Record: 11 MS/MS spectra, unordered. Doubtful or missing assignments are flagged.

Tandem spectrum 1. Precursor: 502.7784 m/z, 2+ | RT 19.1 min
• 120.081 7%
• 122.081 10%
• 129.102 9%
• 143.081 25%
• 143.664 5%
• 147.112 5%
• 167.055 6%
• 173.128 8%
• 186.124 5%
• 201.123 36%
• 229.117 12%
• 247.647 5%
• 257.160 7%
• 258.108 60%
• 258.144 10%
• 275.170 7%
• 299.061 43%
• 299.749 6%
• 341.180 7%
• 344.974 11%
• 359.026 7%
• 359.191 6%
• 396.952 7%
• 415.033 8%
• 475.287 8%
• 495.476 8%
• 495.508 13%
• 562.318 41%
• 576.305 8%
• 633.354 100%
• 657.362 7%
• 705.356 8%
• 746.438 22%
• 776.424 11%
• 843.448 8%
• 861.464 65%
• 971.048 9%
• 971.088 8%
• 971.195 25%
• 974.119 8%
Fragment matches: y1 (147.112), y2 (275.170), y4 (475.287), y5 (562.318), y6 (633.354), y7 (746.438), y8 (861.464), b2 (143.081), b3 (258.108), y1-H2O (129.102), y2-H2O (257.160), y2-NH3 (258.144), y8-H2O (843.448), internal SL-CO (173.128), internal SL (201.123), internal DI (229.117), internal IASS (359.191)
Shortlist:
1. AADIASSLQK selected as M+1, high
Intensity explained: 65%; Bonds covered: 7 of 9; From protein: Bifunctional phosphopantothenoylcysteine decarboxylase-phosphopantothenate synthase (SS50377_11314, V6LXQ4); Order not fixed by the main ion series: S7-L8

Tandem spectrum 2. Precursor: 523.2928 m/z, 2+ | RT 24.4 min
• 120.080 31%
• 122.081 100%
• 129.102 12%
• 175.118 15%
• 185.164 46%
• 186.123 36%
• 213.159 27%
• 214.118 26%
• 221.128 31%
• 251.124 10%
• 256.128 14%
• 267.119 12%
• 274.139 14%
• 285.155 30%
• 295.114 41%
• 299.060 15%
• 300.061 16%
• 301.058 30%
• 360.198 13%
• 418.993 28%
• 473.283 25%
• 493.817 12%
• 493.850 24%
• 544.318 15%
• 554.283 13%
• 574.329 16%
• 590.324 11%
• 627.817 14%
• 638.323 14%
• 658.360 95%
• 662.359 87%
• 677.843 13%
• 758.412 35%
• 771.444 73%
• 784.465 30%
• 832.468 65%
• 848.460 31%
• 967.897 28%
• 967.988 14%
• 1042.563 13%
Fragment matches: y1 (175.118), y3 (360.198), y4 (473.283), y5 (544.318), y6 (658.360), y7 (771.444), b3 (274.139), b3-H2O (256.128)
Shortlist:
1. SSVINALANR selected as M+1, high
Intensity explained: 23%; Bonds covered: 6 of 9; From protein: Nucleolar GTPase (SS50377_11016, V6M5Z4); Order not fixed by the main ion series: S1-V3, A8-N9

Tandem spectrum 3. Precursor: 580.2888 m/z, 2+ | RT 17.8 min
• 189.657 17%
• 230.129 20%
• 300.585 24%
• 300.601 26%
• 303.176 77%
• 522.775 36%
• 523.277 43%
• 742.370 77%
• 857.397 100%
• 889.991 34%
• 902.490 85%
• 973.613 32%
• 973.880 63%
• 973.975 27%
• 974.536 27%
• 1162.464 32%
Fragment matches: no ion series assigned
Shortlist: unidentified

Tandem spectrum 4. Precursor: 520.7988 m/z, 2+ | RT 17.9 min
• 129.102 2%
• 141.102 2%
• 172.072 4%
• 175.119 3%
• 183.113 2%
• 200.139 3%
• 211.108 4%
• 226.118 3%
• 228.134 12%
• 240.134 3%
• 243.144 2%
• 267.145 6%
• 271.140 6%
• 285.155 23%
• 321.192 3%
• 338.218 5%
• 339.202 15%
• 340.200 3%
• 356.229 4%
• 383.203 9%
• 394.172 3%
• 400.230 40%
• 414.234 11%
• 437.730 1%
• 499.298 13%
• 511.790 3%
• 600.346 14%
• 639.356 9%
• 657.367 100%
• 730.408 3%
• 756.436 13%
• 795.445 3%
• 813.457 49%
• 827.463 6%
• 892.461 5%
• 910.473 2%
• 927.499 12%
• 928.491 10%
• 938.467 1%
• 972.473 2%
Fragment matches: y1 (175.119), y4 (400.230), y5 (499.298), y6 (600.346), y7 (657.367), y8 (756.436), y9 (813.457), y10 (927.499), b2 (228.134), b3 (285.155), y4-NH3 (383.203), y7-H2O (639.356), y9-H2O (795.445), y10-NH3 (910.473), b2-NH3 (211.108), b3-H2O (267.145), a2 (200.139), prec-H2O++ (511.790), internal NG (172.072), internal PAG (226.118), internal NGV (271.140)
Shortlist:
1. INGVGTVPAGR, high
Intensity explained: 80%; Bonds covered: 8 of 10; From protein: Elongation factor 1-alpha (SS50377_16931, V6LHU9); Order not fixed by the main ion series: P8-G10

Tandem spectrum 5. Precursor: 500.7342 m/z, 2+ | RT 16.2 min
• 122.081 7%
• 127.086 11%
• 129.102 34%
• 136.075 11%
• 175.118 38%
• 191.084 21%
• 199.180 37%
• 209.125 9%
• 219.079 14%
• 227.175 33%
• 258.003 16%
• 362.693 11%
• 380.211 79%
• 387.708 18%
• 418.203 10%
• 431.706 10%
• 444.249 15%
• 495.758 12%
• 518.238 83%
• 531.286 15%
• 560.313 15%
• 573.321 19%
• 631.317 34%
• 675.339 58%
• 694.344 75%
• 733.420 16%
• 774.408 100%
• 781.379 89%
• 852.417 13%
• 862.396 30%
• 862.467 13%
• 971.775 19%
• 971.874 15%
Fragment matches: y1 (175.118), y3 (418.203), y4 (531.286), y5 (694.344), y6 (781.379), y7 (852.417), b2 (219.079), a2 (191.084), imm. Y (136.075)
Shortlist:
1. M[Oxidation]ASYINER selected as M+1, high
Intensity explained: 29%; Bonds covered: 6 of 7; From protein: Tetratricopeptide repeat protein (SS50377_17946, V6LDR4); Order not fixed by the main ion series: N6-E7

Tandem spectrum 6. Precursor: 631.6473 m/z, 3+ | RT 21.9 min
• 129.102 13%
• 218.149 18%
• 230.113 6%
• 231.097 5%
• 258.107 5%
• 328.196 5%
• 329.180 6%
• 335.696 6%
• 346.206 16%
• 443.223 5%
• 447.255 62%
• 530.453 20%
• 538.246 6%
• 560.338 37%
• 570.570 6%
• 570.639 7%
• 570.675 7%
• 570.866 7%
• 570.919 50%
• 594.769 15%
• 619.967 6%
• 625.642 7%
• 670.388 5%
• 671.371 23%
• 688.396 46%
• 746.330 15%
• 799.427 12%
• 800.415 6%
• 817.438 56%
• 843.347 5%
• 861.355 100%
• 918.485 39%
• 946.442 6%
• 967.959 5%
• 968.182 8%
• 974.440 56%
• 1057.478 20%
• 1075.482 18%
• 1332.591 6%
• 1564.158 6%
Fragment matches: y2 (218.149), y3 (346.206), y4 (447.255), y5 (560.338), y6 (688.396), y7 (817.438), y8 (918.485), b4 (443.223), b7 (746.330), b8 (861.355), b9 (974.440), b10 (1075.482), b10++ (538.246), b12 (1332.591), y1-H2O (129.102), y3-H2O (328.196), y3-NH3 (329.180), y6-H2O (670.388), y6-NH3 (671.371), y6-H2O++ (335.696), y7-H2O (799.427), y7-NH3 (800.415), b8-H2O (843.347), b10-H2O (1057.478), a9 (946.442), internal TQ (230.113), internal TE (231.097), internal EQ (258.107)
Shortlist:
1. KANESTDDLTEQITQAK selected as M+1, high
Intensity explained: 81%; Bonds covered: 10 of 16; From protein: serine--tRNA ligase (SS50377_12878, V6LS33); Order not fixed by the main ion series: K1-E4, S5-D7, A16-K17

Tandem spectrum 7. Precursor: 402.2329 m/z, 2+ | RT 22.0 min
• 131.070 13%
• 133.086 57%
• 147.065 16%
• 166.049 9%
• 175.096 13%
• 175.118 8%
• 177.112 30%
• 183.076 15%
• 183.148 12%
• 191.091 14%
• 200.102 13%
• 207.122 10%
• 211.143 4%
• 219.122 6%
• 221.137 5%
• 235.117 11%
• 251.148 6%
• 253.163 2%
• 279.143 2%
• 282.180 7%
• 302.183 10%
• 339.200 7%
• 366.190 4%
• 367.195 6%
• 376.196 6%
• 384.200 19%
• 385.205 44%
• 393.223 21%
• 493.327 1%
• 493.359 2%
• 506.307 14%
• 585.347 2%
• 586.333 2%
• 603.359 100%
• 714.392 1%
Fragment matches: y1 (175.118), y3 (393.223), y4 (506.307), y5 (603.359), y5++ (302.183), b2 (200.102), y3-NH3 (376.196), y5-NH3 (586.333), y6-NH3 (714.392), b2-NH3 (183.076), b3-H2O (279.143), internal PIA (282.180), internal QPI (339.200)
Shortlist:
1. AQPIAFR selected as M+1, high
Intensity explained: 42%; Bonds covered: 4 of 6; From protein: Adaptin (SS50377_13753, V6LR53); Order not fixed by the main ion series: A1-Q2, A5-F6

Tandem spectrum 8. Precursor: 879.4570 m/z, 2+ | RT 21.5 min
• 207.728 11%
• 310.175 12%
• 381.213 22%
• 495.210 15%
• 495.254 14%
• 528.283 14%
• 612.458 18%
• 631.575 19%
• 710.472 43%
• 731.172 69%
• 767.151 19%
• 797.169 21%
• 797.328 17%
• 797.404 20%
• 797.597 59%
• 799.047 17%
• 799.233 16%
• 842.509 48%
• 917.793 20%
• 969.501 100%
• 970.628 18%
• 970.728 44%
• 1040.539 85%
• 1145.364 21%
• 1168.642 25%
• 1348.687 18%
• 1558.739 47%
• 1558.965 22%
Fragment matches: y2 (310.175), y3 (381.213), y4 (528.283), y9 (969.501), y10 (1040.539), y11 (1168.642)
Shortlist:
1. AFQNQKAPTAATFAYK selected as M+1, medium
2. AFQN[Deamidated]QKAPTAATFAYK, very low
Deamidation and a 13C precursor both add about 1 Da.
From protein: Intraflagellar transport protein 57 (SS50377_18650, V6LDQ8)

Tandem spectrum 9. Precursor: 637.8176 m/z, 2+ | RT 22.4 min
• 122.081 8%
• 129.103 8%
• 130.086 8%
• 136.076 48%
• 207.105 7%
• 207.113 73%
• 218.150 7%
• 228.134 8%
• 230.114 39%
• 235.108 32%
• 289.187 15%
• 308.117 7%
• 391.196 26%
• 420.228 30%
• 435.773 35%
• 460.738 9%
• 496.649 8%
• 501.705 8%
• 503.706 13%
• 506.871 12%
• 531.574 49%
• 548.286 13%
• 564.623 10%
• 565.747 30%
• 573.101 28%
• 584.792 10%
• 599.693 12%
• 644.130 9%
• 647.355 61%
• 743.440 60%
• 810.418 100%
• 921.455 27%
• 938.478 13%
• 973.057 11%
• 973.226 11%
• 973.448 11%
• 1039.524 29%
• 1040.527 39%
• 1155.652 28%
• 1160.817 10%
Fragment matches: y2 (218.150), y3 (289.187), y4 (420.228), y5 (548.286), y6 (647.355), y7 (810.418), y8 (938.478), y9 (1039.524), b2 (235.108), y1-H2O (129.103), y1-NH3 (130.086), y8-NH3 (921.455), a2 (207.113), internal VQ (228.134), internal TQ (230.114), internal QYV (391.196), imm. Y (136.076), y9 iso1 (1040.527)
Shortlist:
1. AYTQYVQMAAK selected as M+1, high
Intensity explained: 60%; Bonds covered: 8 of 10; From protein: Uncharacterized protein (SS50377_16299, V6LHE9); Order not fixed by the main ion series: A1-Y2, A10-K11

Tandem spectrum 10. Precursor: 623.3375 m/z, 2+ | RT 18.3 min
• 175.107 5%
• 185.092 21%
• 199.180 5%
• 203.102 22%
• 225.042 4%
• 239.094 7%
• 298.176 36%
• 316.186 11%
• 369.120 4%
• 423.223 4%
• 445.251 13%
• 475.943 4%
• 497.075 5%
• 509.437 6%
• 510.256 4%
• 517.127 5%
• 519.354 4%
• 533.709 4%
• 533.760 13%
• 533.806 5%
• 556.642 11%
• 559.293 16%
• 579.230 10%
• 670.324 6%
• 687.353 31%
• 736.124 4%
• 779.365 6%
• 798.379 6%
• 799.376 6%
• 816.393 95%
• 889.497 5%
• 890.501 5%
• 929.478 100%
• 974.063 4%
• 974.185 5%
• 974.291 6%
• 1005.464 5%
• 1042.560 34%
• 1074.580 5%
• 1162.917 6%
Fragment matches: y7 (816.393), y8 (929.478), y9 (1042.560), b2 (203.102), b3 (316.186), y6-H2O (670.324), y7-H2O (798.379), b2-H2O (185.092), b3-H2O (298.176), a2 (175.107), y7-H2O iso1 (799.376)
Shortlist:
1. TTIIQANNDVR selected as M+1, medium

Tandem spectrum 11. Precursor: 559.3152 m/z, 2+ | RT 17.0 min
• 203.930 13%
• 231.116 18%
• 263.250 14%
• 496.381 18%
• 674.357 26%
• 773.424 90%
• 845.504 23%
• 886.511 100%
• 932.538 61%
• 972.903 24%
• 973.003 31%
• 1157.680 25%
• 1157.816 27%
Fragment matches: y5 (674.357), y6 (773.424), y7 (886.511), b2 (231.116)
Shortlist:
1. MVIVQENKR selected as M+1, fairly high
Intensity explained: 50%; Bonds covered: 3 of 8; Order not fixed by the main ion series: M1-V2, Q5-R9

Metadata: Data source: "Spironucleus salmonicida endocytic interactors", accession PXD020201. Species: Spironucleus salmonicida. The study looks at the endocytic system of Giardia lamblia and related metamonads, including clathrin heavy chain (CHC) and light chain across lineages. For Spironucleus salmonicida, HA-tagged CHC interactors were identified by native (non-cross-linked) co-immunoprecipitation, with co-IPs from non-transgenic wild-type parasites as controls. The protease here was trypsin. Spectra were acquired on Orbitrap Fusion Lumos.